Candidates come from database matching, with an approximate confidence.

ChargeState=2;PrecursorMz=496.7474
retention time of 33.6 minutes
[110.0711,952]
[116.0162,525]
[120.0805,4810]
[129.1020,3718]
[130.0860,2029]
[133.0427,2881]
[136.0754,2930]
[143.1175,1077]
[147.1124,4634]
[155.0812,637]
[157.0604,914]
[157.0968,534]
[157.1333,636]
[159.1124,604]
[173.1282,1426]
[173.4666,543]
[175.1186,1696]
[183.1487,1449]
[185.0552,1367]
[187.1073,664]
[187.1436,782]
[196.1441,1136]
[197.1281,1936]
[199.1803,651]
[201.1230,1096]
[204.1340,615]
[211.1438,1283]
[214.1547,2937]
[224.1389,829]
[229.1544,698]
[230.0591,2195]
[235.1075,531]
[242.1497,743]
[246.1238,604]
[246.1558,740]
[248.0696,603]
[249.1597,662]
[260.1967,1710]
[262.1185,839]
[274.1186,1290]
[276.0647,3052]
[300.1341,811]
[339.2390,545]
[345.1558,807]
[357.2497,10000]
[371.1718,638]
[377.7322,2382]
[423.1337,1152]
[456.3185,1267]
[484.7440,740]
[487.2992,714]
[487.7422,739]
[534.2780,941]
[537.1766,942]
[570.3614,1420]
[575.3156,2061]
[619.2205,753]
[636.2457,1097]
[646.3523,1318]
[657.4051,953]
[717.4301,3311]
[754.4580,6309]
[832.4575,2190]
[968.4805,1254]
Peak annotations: 147.1124 y1 +K | 260.1967 y2 +L | 357.2497 y3 +P | 456.3185 y4 +V | 570.3614 y5 +N | 717.4301 y6 +F | 832.4575 y7 +D | 276.0647 b2 +C[Carbamidomethyl]D | 423.1337 b3 +F | 537.1766 b4 +N | 636.2457 b5 +V | 129.1020 y1-H2O | 130.0860 y1-NH3 | 339.2390 y3-H2O | 619.2205 b5-NH3 | 133.0427 a1 | 248.0696 a2 | 487.7422 precursor-H2O^2 | 183.1487 PL-CO internal | 197.1281 VP internal | 211.1438 PL internal | 262.1185 FN internal | 120.0805 imm F
Proposed peptide: C[Carbamidomethyl]DFNVPLK, 0.99
Chemical formula: C44H69N11O13S | Backbone bonds with an ion: 7 of 7 | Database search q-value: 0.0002 | Residues the ladder does not order: none

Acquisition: Proteins were cut into peptides with trypsin. Instrument: Orbitrap Fusion; fragmentation: HCD.